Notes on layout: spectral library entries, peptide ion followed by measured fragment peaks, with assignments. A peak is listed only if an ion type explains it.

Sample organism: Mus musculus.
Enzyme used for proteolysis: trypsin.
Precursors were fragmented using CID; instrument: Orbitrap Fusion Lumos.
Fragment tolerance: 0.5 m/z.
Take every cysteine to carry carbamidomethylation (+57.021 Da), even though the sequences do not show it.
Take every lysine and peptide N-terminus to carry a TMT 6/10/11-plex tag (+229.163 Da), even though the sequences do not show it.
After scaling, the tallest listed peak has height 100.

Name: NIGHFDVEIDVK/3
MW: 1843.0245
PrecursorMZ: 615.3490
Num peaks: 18
326.2 4 b4 2+
376.1 20 y1
457.3 44 b2 or b6 2+
475.3 19 y2
507.0 29 b7 2+
571.5 100 b8 2+
590.4 42 y3
597.4 26 y8 2+
609.3 10 p-H2O 3+
627.8 16 b9 2+
651.2 7 b4
685.6 51 b10 2+
703.4 24 y4
704.5 5 y4 M+1
735.0 16 b11 2+
832.4 14 y5
833.5 6 y5 M+1
931.5 4 y6
Estimated probability: 99%